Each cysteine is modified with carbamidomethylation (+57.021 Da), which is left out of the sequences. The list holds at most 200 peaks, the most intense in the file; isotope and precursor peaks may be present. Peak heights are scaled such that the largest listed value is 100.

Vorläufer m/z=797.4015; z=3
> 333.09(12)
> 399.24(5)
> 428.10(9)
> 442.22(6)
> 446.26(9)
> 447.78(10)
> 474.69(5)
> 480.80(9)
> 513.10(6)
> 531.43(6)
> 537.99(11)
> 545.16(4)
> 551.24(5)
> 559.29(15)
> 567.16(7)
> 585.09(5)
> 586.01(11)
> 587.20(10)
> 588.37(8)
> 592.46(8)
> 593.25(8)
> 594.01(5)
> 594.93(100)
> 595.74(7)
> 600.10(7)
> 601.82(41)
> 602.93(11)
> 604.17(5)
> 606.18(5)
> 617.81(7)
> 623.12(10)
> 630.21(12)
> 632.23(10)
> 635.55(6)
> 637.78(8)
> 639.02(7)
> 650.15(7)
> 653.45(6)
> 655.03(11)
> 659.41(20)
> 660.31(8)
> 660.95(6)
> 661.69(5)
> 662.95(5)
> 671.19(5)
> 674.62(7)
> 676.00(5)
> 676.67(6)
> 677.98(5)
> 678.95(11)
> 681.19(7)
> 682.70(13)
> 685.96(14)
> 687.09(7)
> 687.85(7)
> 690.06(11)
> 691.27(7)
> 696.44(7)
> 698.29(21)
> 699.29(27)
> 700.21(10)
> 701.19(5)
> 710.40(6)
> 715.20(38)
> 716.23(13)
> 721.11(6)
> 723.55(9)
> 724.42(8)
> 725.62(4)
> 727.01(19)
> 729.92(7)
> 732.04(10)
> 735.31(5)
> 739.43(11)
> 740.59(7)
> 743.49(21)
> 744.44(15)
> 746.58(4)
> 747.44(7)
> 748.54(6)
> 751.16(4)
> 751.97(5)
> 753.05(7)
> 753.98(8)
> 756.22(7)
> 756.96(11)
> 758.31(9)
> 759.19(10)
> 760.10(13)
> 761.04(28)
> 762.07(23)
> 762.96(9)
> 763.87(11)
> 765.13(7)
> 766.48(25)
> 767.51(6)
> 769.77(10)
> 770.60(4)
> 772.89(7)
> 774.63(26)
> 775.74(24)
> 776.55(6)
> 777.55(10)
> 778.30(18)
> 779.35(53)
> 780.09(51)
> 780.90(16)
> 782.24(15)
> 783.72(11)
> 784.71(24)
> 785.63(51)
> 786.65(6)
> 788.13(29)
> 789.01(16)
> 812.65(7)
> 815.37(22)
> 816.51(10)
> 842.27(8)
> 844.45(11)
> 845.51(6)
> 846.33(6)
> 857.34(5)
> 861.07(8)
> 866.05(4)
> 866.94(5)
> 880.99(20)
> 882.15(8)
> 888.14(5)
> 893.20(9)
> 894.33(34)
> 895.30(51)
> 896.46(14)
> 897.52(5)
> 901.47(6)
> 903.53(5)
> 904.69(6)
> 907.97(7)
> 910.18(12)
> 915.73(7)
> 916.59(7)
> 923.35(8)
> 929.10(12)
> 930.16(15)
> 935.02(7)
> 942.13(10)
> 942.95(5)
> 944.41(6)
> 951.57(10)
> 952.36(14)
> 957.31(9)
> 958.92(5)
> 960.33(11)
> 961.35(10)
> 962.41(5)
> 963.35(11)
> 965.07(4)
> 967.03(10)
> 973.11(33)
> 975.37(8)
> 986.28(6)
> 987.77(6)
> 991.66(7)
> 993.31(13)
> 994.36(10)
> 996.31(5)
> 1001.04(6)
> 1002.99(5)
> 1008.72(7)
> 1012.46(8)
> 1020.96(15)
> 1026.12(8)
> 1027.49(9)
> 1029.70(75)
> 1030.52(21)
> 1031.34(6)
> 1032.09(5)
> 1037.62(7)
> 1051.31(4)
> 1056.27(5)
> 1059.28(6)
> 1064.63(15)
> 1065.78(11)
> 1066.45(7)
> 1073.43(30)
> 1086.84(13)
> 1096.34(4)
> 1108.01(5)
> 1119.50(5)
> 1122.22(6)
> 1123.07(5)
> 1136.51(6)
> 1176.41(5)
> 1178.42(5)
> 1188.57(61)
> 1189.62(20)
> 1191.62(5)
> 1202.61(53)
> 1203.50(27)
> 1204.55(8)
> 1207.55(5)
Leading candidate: RVEAM(ox)IEDLEPFEGQALLDAK 0.99
Formula: C104H168N26O36S
Theoretical neutral mass: 2389.1835 Da
Neutral mass: 2389.183 Da
Peak annotations:
333.09	y3
446.26	y4
480.80	b8++
559.29	y5
594.93	y11++
601.82	b10++
630.21	y6
659.41	y12++
698.29	b6-H2O
758.31	y7
779.35	b13-H2O++
815.37	y8
816.51	y8 13C
880.99	b15++
894.33	y16++
944.41	y9
960.33	b8
973.11	b17++
1029.70	b18++
1073.43	b9
1188.57	y11
1189.62	y11 13C
1202.61	b10
1203.50	b10 13C

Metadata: Proteins were cut into peptides with trypsin. Spectra were acquired by CID fragmentation. Low-resolution MS/MS; allow 0.5 m/z on fragment masses.